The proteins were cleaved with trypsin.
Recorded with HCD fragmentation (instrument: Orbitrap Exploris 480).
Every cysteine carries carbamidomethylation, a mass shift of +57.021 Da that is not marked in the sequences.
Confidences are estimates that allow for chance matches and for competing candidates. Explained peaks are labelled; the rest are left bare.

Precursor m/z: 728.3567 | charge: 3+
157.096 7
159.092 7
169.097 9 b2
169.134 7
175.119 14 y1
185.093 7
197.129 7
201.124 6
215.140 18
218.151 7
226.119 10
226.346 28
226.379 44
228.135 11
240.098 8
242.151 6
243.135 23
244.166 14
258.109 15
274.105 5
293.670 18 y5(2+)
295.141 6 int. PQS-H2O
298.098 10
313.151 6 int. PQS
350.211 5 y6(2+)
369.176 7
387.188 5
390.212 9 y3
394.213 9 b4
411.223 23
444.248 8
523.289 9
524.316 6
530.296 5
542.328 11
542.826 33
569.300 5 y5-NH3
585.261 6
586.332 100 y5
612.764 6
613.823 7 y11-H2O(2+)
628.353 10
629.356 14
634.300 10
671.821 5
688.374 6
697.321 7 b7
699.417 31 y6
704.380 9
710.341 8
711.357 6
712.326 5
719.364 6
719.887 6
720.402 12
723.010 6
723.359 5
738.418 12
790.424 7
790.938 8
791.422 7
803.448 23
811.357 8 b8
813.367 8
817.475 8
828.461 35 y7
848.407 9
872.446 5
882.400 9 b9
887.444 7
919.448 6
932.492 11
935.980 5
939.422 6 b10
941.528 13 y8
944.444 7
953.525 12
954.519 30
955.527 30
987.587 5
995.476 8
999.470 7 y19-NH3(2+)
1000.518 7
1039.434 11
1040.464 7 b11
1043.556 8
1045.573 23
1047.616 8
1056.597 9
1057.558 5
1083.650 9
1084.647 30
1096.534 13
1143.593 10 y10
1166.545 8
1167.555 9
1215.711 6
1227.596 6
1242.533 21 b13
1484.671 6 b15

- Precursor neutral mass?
  It is 2182.048 Da, since (m/z − 1.00728) × 3 gives that value.

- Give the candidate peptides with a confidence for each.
  PAPQSSENAGTSDLELPVSQR
Assignment confidence: 99%
Other candidates: none close

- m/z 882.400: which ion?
  At m/z 882.400 the ion is b9, which denotes the first 9 residues (PAPQSSENA), charge 1+.